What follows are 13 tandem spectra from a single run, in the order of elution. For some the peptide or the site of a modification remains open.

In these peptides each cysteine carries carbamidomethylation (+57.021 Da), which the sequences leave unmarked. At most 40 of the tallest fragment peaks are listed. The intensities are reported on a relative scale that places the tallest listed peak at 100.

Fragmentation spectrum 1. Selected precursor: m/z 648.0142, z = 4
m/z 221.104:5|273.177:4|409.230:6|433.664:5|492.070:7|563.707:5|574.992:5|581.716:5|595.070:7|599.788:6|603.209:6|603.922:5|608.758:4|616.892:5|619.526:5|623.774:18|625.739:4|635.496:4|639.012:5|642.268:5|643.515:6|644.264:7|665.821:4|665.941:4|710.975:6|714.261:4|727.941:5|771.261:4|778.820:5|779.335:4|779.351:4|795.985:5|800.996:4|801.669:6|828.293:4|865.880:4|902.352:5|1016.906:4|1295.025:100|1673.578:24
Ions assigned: y3 +PHR (409.23) | y12++ (778.82) | y16++ (1016.91) | y20+++ (801.00) | b9 (902.35) | b11++ +ME (581.72) | p-H2O++++ (643.52) | p++ (1295.03)
What it could be:
#1 STSSHGTDEMESSSY[Phospho]RDRSPHR [45%]
#2 STSSHGTDEMESSSYRDRS[Phospho]PHR [30%]
#3 STSSHGTDEMESSS[Phospho]YRDRSPHR [5%]
#4 STSSHGTDEMES[Phospho]SSYRDRSPHR [5%]

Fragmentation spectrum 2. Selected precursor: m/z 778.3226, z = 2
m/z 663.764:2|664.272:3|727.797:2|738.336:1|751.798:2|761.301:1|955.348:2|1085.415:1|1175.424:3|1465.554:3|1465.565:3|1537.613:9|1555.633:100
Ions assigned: y7 (955.35) | y10++ +NKE (663.76) | y11++ +Q (727.80) | b9 (1175.42) | p (1555.63)
What it could be:
#1 TQNKEESY[Phospho]DFSK [75%]
#2 TQNKEES[Phospho]YDFSK [15%]

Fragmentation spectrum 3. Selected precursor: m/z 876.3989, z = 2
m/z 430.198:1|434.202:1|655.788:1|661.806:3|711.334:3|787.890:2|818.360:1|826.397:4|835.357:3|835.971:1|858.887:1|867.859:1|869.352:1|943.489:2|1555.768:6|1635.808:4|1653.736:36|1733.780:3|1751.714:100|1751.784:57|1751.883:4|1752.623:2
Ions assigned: y9 (943.49) | y12++ +PTT[Phospho] (661.81) | b5 (430.20) | b8-H3PO4 (711.33) | p (1751.78)
What it could be:
#1 SPGSTPTT[Phospho]PTSSQAPQK [45%]
#2 SPGSTPT[Phospho]TPTSSQAPQK [10%]

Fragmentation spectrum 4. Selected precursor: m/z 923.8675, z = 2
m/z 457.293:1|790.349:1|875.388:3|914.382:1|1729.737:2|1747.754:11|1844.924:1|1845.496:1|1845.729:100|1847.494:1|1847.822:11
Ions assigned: y4 (457.29)
What it could be:
#1 STCGDSEVEEES[Phospho]PGKR [45%]
#2 STCGDS[Phospho]EVEEESPGKR [5%]
#3 S[Phospho]TCGDSEVEEESPGKR [5%]

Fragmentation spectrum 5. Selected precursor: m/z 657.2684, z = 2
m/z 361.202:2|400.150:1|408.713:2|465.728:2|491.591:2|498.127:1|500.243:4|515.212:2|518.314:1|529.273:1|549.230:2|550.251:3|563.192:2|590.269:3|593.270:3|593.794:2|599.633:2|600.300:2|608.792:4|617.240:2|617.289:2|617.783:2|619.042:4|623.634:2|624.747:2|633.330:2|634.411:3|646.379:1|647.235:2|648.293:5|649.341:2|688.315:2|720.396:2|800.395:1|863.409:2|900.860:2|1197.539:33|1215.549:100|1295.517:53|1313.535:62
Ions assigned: y2 +WR (361.20) | y6++ (408.71) | y7++ +N (465.73) | y8++ +S[Phospho] (549.23) | b4 (498.13) | y8-H3PO4++ (500.24) | b4-H3PO4 (400.15) | p (1313.54)
What it could be:
#1 ESS[Phospho]NPSDRWR [80%]
#2 ESSNPS[Phospho]DRWR [10%]

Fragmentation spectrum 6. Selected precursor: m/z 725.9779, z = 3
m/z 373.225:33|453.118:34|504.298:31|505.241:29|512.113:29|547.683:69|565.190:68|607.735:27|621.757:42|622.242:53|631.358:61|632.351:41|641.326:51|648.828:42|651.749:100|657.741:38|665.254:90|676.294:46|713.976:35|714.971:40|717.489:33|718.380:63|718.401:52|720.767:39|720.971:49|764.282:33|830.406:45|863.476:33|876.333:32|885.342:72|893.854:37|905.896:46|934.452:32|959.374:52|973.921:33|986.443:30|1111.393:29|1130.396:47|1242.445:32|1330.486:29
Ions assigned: y5 (631.36) | y6 +S (718.38) | y8 +SE (934.45) | y16++ (973.92) | b9++ (565.19) | b10 +L (1242.45) | b11++ +S (665.25) | b15++ (893.85) | y7-NH3 (830.41) | b12-H2O++ (720.77) | b13-H2O++ (764.28) | b15-NH3++ (885.34)
What it could be:
#1 TQHSCGNTY[Phospho]LSESQIQSR [85%]
Formula: C84H135N28O36PS; Precursor error: +3.1 ppm

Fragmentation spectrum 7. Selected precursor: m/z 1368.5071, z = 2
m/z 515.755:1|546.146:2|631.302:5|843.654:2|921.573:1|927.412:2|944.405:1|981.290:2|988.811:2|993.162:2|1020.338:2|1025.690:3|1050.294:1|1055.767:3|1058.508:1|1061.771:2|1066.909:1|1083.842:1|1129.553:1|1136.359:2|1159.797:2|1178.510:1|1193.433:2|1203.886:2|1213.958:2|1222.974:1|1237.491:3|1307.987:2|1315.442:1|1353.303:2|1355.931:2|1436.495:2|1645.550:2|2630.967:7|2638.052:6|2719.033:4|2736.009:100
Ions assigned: y5 (546.15) | y15 (1645.55) | b6 (631.30) | b11 (1178.51) | b24 (2630.97) | b9-H2O (944.41) | p (2736.01)
What it could be:
#1 DLSEVSETTESTDVKDS[Phospho]SEAS[Phospho]DSAS [5%]
#2 DLSEVSETTEST[Phospho]DVKDSSEAS[Phospho]DSAS [5%]
#3 DLSEVSETTESTDVKDS[Phospho]SEASDS[Phospho]AS [5%]
#4 DLSEVSETTESTDVKDSS[Phospho]EAS[Phospho]DSAS [5%]

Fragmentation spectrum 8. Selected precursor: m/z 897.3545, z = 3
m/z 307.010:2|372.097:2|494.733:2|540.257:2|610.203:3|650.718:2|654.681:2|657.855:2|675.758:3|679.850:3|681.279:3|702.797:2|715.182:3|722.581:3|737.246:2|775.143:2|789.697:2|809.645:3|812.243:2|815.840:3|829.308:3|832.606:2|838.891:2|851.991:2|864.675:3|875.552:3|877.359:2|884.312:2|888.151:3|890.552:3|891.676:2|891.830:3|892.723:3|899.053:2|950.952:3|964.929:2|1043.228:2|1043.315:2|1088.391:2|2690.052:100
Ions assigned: p-NH3+++ (891.68) | p (2690.05)
What it could be:
#1 DGDEKTDEEAEGPY[Phospho]SDNEMLTHK [20%]
#2 DGDEKTDEEAEGPYS[Phospho]DNEMLTHK [20%]
#3 DGDEKTDEEAEGPYSDNEMLT[Phospho]HK [15%]

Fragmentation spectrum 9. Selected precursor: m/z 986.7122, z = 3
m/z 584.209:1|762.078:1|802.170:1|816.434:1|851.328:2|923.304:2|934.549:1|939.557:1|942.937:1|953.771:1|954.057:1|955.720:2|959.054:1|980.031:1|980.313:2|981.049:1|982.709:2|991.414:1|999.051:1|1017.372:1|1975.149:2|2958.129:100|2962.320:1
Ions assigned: nothing assigned
What it could be: no peptide assigned

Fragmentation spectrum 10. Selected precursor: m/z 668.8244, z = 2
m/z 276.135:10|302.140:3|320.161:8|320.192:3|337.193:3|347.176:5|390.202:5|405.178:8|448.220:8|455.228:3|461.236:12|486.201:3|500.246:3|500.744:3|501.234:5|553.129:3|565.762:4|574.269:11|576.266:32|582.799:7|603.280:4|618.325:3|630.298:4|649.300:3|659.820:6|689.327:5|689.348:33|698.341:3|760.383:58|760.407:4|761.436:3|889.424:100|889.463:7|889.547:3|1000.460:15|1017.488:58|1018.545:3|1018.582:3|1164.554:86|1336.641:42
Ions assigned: y4 (390.20) | y5 +A (461.24) | y6 +D (576.27) | y7 +L (689.35) | y8 +A (760.38) | y9 +E (889.42) | y10 +Q (1017.49) | y11 +F (1164.55) | b3 +TAF (320.16) | b4 +Q (448.22) | y10-H2O++ (500.25) | y11-NH3++ (574.27) | p-H2O++ (659.82) | p (1336.64) | int(FQ) (276.14) | int(FQE) (405.18) | y10-H2O++ isotope (500.74)
What it could be:
#1 TAFQEALDAAGDK [98%]
Formula: C57H89N15O22; Precursor error: +2.7 ppm

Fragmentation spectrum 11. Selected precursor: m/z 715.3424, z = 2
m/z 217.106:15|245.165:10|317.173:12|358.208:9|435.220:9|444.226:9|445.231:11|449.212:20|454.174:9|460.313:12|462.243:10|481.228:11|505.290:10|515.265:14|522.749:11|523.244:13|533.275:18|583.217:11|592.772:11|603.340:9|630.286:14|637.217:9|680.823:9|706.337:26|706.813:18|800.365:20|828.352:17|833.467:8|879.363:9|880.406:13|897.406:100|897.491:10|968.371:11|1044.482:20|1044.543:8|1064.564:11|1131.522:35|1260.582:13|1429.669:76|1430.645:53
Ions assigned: y6 (800.37) | y7 +P (897.41) | y7++ (449.21) | y8 +F (1044.48) | y8++ (522.75) | y9 +S (1131.52) | y11++ +GA (630.29) | b6 (533.28) | y7-NH3 (880.41) | y10-H2O++ (592.77) | b6-H2O (515.27) | p-H2O++ (706.34) | int(PLY[Phospho]) (454.17) | int(PLY[Phospho]E) (583.22)
What it could be:
#1 AVGASFPLY[Phospho]EPAK [90%]
Formula: C64H97N14O21P; Precursor error: +0.8 ppm

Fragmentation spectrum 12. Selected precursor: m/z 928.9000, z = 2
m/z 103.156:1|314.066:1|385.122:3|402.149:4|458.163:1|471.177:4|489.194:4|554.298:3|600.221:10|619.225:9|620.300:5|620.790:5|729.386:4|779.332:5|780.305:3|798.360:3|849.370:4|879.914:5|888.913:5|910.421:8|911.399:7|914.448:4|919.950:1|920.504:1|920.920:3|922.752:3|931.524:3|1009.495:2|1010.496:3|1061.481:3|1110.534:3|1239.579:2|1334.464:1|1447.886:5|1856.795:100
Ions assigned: y4 (554.30) | y6 +LY[Phospho] (910.42) | y7 +V (1009.50) | y8 +T (1110.53) | y9 +E (1239.58) | y9++ (620.30) | b3 +[Acetyl]-TEE (402.15) | y5-H2O (779.33) | y5-NH3 (780.31) | b4-H2O (471.18) | b5-H2O (600.22) | p-H3PO4++ (879.91) | p (1856.80) | y7 isotope (1010.50)
What it could be:
#1 [Acetyl]-TEESEETVLY[Phospho]IEHR [90%]
Formula: C76H118N19O33P; Precursor error: -1.2 ppm

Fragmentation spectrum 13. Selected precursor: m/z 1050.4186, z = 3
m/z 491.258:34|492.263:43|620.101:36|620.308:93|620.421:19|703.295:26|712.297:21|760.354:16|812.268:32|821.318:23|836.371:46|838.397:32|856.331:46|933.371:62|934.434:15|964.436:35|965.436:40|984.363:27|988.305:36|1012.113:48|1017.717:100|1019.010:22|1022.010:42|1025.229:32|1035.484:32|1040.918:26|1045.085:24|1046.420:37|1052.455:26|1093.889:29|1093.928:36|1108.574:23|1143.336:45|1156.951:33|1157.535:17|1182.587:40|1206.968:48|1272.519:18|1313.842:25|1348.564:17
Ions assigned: y4 (491.26) | y5 +E (620.31) | y7 +SE (836.37) | y8 +Q (964.44) | y9 +A (1035.48) | b7 (703.30) | y12-NH3++ (712.30) | y8 isotope (965.44)
What it could be:
#1 EGTQASEGY[Phospho]FSQSQEEEFAQSEELCAK [45%]

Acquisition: Organism(s): Homo sapiens. The sample: strain: HEK293T; material: cell lysate; extract: TiO2 phosphopeptide enrichment. Proteins were proteolysed with trypsin.